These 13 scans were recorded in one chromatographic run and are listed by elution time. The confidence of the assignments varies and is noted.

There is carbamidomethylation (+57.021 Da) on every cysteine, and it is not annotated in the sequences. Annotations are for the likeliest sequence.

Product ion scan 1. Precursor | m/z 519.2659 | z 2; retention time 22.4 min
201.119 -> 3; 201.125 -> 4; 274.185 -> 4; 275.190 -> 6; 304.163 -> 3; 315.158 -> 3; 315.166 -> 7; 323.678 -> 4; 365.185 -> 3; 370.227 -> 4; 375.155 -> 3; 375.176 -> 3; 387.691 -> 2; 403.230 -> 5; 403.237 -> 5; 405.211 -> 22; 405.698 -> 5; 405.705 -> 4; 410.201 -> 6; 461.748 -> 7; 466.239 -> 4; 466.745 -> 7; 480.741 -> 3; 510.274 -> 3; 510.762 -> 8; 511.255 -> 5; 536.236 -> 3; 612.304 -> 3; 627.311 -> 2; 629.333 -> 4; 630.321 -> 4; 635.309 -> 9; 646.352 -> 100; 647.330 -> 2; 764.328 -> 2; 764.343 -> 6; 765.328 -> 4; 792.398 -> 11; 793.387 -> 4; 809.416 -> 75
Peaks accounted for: 274.185 = y2 | 403.230 = y3 | 646.352 = y5 | 323.678 = y5^2 | 809.416 = y6 | 405.211 = y6^2 | 461.748 = y7^2 | 635.309 = b5 | 764.343 = b6 | 629.333 = y5-NH3 | 315.166 = y5-NH3^2 | 792.398 = y6-NH3 | 201.125 = a2 | 510.762 = parent-NH3^2 | 536.236 = int. YKDE
Ranking:
1. DLYKDEVR | confident
Mass error: -1.6 ppm

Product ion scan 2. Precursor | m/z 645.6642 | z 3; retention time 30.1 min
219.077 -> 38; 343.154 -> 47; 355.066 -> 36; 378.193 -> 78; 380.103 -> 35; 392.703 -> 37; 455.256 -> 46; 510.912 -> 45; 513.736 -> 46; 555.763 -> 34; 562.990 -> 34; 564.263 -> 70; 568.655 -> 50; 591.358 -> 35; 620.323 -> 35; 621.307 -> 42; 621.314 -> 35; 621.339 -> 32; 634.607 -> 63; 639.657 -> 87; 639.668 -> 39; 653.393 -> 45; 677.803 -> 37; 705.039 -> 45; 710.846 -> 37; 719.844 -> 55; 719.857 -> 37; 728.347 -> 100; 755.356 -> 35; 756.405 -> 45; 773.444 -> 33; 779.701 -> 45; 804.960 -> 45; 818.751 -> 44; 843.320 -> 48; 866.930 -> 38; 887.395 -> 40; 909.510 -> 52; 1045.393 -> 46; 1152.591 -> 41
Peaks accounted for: 909.510 = y8 | 455.256 = y8^2 | 1152.591 = y10 | 620.323 = b5 | 513.736 = b8^2 | 564.263 = b9^2 | 728.347 = b12^2 | 719.844 = b12-NH3^2 | 639.657 = parent-H2O^3
Ranking:
1. TQRPHYNETINTYIGK | fairly confident
Mass error: +3.2 ppm

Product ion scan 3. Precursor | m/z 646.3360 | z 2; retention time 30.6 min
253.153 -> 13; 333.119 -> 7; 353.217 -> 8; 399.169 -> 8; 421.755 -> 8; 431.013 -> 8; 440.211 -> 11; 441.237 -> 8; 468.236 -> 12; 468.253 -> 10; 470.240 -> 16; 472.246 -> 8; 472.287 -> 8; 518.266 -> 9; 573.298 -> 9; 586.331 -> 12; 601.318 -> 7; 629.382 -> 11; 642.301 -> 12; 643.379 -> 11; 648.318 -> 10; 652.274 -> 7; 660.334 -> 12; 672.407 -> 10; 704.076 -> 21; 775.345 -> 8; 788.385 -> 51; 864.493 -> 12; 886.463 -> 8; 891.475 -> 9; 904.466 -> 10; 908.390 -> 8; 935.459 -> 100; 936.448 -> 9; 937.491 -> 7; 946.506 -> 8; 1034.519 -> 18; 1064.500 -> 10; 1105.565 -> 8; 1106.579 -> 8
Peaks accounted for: 472.246 = y4 | 573.298 = y5 | 660.334 = y6 | 788.385 = y8 | 935.459 = y9 | 468.236 = y9^2 | 1034.519 = y10 | 1105.565 = y11
Ranking:
1. SVAVFGASTNPNK | confident
Mass error: +0.5 ppm

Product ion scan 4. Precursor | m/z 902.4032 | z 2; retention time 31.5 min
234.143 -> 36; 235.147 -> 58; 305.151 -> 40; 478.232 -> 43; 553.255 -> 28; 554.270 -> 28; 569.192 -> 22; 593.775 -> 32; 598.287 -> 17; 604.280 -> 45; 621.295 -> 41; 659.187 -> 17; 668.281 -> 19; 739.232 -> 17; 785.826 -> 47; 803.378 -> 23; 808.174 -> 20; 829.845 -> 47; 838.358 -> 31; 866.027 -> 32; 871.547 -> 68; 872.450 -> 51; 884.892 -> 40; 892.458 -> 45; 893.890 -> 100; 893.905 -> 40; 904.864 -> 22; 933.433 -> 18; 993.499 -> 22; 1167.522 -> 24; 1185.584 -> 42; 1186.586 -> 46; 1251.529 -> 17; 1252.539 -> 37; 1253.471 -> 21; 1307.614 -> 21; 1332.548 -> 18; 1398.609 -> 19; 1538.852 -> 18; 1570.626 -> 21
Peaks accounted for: 234.143 = y2 | 553.255 = y5 | 668.281 = y6 | 1251.529 = b10 | 1398.609 = b11 | 1570.626 = b13 | 785.826 = b13^2 | 893.890 = parent-NH3^2
Ranking:
1. CPSEIRETYDFGDSK | fairly confident
Mass error: +7.6 ppm

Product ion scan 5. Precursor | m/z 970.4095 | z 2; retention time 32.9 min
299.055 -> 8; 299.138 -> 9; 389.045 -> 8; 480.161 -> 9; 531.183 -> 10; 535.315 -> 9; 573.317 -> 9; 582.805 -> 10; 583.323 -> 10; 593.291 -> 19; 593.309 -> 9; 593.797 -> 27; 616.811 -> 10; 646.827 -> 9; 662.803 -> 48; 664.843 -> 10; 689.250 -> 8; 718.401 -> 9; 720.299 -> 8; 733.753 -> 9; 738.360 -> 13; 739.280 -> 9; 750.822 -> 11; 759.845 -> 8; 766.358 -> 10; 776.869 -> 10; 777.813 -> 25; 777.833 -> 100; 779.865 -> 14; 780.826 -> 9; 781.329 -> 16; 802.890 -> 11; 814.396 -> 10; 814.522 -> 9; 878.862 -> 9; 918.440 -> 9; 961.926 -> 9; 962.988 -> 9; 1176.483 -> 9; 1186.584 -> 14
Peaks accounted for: 531.183 = b5 | 689.250 = b7
Ranking:
1. SPCGEGTTTWEHYQMR | tentative

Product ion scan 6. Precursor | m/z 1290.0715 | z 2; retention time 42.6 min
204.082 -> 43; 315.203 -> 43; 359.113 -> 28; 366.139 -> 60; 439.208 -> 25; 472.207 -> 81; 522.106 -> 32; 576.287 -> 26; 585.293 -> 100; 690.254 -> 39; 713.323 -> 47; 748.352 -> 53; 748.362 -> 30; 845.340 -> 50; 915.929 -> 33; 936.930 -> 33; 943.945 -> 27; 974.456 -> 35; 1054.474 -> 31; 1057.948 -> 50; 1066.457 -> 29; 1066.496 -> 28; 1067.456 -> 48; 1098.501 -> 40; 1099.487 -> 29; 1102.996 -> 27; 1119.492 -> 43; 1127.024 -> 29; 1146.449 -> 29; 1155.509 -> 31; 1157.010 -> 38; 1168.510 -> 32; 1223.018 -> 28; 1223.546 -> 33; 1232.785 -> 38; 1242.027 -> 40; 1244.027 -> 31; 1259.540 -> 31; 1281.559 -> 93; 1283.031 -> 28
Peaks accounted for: 1054.474 = y17^2 | 1168.510 = y19^2 | 359.113 = b3 | 472.207 = b4 | 585.293 = b5 | 748.352 = b6 | 1281.559 = parent-NH3^2
Ranking:
1. NEDIIYVCYDNEAYQNTGNQR | fairly confident
Mass error: +9.8 ppm

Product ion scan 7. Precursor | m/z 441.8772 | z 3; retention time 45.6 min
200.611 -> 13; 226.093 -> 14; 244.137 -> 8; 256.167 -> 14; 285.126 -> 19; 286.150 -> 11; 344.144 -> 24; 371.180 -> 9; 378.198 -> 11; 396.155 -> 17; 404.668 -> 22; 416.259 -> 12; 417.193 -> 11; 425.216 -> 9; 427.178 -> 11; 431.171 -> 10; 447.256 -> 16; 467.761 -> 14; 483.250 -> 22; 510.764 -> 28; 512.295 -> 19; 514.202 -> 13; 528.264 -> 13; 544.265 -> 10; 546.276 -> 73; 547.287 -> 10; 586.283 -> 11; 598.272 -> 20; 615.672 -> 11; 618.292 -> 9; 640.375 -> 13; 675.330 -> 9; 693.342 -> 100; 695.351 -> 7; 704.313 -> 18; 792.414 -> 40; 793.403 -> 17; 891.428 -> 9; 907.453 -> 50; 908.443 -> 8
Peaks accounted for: 546.276 = y4 | 693.342 = y5 | 792.414 = y6 | 907.453 = y7 | 510.764 = y8^2 | 417.193 = b4 | 244.137 = y2-H2O | 528.264 = y4-H2O | 675.330 = y5-H2O | 514.202 = b5-H2O | 344.144 = int. DLD
Ranking:
1. STDLDVFFHSR | fairly confident
Mass error: -11.9 ppm

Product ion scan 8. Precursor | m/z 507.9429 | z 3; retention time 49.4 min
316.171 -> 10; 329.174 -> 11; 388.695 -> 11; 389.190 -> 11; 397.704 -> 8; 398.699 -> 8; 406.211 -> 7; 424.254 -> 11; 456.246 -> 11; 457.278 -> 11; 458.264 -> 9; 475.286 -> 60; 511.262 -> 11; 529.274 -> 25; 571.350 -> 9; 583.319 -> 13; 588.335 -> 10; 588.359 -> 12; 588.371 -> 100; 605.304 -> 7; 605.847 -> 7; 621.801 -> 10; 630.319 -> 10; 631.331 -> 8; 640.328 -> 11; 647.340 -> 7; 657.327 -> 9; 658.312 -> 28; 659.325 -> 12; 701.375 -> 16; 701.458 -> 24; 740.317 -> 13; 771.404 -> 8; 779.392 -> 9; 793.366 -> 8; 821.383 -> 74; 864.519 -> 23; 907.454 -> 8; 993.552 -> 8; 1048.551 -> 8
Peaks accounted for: 475.286 = y4 | 588.371 = y5 | 701.458 = y6 | 864.519 = y7 | 993.552 = y8 | 529.274 = b5 | 658.312 = b6 | 821.383 = b7 | 457.278 = y4-H2O | 458.264 = y4-NH3 | 571.350 = y5-NH3 | 424.254 = y7-NH3^2 | 588.335 = y10-H2O^2 | 511.262 = b5-H2O | 630.319 = a6
Ranking:
1. GDRLSEYIIQSLK | fairly confident
Mass error: -8.5 ppm

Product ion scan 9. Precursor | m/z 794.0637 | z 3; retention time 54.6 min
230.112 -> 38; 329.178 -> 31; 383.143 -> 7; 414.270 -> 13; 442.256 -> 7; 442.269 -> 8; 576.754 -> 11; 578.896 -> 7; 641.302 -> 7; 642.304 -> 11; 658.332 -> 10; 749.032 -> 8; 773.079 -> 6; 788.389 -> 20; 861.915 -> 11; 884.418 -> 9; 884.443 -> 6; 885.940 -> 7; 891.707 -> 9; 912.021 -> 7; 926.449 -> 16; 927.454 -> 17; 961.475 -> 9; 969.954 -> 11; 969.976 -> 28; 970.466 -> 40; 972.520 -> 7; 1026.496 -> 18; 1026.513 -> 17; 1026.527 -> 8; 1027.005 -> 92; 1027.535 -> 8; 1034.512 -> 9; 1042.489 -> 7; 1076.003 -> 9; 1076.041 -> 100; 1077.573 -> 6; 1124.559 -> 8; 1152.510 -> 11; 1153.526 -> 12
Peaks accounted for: 1152.510 = y11 | 576.754 = y11^2 | 861.915 = y16^2 | 926.449 = y17^2 | 969.954 = y18^2 | 1026.513 = y19^2 | 1076.041 = y20^2 | 230.112 = b2 | 329.178 = b3 | 442.269 = b4 | 658.332 = b6 | 1124.559 = b21^2 | 641.302 = b6-NH3 | 970.466 = b9-NH3 | 414.270 = a4 | 788.389 = parent-NH3^3
Ranking:
1. TQVLSELESLKPWEVHGEGGAN | fairly confident
Mass error: -0.6 ppm

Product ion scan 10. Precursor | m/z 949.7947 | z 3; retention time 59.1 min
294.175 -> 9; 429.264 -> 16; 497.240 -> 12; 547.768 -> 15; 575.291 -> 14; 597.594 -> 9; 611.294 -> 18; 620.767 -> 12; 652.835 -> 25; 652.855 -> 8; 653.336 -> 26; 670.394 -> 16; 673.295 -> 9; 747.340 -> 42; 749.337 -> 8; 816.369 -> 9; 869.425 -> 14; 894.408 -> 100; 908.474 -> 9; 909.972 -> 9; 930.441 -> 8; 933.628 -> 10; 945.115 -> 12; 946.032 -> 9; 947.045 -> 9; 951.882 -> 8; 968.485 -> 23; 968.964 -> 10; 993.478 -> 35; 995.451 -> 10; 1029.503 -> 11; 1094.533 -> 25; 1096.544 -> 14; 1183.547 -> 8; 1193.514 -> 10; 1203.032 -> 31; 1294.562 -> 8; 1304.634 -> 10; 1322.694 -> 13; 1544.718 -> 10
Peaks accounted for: 575.291 = y5 | 747.340 = y7 | 894.408 = y8 | 993.478 = y9 | 497.240 = y9^2 | 1094.533 = y10 | 547.768 = y10^2 | 652.835 = y12^2 | 670.394 = b6 | 673.295 = y6-NH3 | 653.336 = y12^2 isotope
Ranking:
1. VVPNFINQCLNDEPITVFGDGNQTR | fairly confident
Mass error: -1.2 ppm

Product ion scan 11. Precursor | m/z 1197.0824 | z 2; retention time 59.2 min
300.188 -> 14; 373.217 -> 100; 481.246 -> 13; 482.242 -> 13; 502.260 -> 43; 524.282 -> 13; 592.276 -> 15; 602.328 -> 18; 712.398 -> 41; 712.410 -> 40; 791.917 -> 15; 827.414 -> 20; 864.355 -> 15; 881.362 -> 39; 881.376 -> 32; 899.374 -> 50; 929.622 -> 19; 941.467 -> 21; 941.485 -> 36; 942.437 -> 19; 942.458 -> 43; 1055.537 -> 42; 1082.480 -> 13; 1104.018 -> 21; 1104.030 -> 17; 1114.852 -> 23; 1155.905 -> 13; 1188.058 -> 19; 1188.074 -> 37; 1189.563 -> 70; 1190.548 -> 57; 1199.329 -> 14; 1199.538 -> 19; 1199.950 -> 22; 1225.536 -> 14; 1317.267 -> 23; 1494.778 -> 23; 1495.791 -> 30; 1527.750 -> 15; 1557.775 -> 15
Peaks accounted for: 373.217 = y3 | 502.260 = y4 | 712.398 = y6 | 827.414 = y7 | 942.458 = y8 | 1055.537 = y9 | 1494.778 = y13 | 1104.030 = y19^2 | 481.246 = b4 | 899.374 = b8 | 1225.536 = b11 | 592.276 = b5-H2O | 881.362 = b8-H2O | 1188.074 = parent-H2O^2 | 1495.791 = y13 isotope
Ranking:
1. SVFFEDSSPQTLIDDPLEPTR | confident
Mass error: +2.8 ppm

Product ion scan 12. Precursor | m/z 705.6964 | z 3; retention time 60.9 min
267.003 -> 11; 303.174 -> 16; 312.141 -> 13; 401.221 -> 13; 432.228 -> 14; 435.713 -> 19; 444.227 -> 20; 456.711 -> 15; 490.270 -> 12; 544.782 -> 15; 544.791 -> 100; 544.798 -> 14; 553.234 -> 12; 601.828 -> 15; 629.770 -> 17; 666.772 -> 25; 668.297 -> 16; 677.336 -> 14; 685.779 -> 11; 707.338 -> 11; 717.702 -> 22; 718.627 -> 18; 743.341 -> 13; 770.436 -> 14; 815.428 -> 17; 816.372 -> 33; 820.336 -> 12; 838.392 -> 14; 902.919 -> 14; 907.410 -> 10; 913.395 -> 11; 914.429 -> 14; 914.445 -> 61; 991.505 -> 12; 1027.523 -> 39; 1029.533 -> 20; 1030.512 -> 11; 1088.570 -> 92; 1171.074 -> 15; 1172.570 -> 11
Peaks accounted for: 432.228 = y7^2 | 991.505 = y9 | 1088.570 = y10 | 544.791 = y10^2 | 668.297 = b6 | 914.429 = b8 | 1027.523 = b9
Ranking:
1. SDTHLNFVIPGANLFINDK | fairly confident
Mass error: -5.8 ppm

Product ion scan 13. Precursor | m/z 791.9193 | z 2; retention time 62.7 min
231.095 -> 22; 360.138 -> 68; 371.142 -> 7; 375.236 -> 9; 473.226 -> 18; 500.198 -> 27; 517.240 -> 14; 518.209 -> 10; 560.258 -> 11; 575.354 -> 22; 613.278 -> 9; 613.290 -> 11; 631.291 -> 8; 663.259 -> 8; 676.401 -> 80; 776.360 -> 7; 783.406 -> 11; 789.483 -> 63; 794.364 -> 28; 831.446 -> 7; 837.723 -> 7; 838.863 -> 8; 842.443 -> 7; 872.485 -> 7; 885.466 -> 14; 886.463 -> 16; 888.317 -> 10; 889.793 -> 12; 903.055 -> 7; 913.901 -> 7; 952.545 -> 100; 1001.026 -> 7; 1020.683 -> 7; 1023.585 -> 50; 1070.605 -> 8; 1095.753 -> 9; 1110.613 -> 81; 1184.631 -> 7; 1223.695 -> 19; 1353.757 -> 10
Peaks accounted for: 375.236 = y3 | 575.354 = y5 | 676.401 = y6 | 789.483 = y7 | 952.545 = y8 | 1023.585 = y9 | 1110.613 = y10 | 1223.695 = y11 | 231.095 = b2 | 360.138 = b3 | 473.226 = b4 | 560.258 = b5 | 631.291 = b6 | 794.364 = b7 | 613.278 = b6-H2O | 776.360 = b7-H2O | 783.406 = parent-NH3^2
Ranking:
1. TEEISAYITSLISR | confident
Mass error: -0.6 ppm

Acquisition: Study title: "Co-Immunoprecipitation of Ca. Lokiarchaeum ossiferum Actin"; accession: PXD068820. Sample from Candidatus Lokiarchaeum ossiferum. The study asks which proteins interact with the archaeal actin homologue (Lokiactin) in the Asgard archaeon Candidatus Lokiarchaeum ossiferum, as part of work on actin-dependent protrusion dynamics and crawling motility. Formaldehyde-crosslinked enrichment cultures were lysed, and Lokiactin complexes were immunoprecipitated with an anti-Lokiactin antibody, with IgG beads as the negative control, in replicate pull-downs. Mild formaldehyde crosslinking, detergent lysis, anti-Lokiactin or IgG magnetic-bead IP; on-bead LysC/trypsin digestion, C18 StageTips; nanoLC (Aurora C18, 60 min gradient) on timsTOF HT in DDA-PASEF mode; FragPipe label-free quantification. Recorded for this sample: material: formaldehyde-crosslinked cell lysate; treatment: IgG beads (control); extract: immunoprecipitation, on-bead digest. Enzymatic digestion was performed using trypsin. The spectra were recorded on timsTOF HT.